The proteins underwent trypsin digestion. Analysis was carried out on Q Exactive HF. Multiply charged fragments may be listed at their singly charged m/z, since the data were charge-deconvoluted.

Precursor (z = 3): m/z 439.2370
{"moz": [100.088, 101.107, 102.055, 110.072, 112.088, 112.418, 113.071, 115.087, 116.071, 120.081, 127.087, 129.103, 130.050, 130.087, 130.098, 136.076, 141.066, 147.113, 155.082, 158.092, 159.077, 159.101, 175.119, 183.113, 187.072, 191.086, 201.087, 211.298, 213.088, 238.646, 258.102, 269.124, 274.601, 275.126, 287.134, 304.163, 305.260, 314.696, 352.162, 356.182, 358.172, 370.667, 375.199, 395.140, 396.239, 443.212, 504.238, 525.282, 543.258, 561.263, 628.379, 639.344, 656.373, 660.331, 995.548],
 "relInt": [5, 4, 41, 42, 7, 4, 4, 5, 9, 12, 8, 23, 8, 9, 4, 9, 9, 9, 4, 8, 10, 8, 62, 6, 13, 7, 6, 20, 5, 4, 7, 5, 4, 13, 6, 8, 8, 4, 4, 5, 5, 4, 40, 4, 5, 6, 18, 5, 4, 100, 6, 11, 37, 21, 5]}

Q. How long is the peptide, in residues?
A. The peptide has 11 residues.

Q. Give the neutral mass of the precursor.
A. That works out to 1314.689 Da: (m/z − 1.00728) × 3.

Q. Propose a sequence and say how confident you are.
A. KRELEVGEAER (prob. 99%)

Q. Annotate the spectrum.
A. 175.119 = y1, 304.163 = y2, 375.199 = y3, 504.238 = y4, 561.263 = y5, 660.331 = y6, 656.373 = b5, 158.092 = y1-NH3, 287.134 = y2-NH3, 358.172 = y3-NH3, 543.258 = y5-H2O, 396.239 = b3-H2O, 639.344 = b5-NH3, 101.107 = a1, 628.379 = a5, 159.077 = internal-GE-CO, 187.072 = internal-GE, 201.087 = internal-EA, 102.055 = Imm-E, 112.088 = Imm-R-NH3

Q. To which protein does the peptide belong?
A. Membrane protein involved in colicin uptake (H16_A1430, Q0KBQ6), residues 121 to 131.

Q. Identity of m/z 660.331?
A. The peak at m/z 660.331 is y6: the last 6 residues (VGEAER), charge 1+.

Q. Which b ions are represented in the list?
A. b5.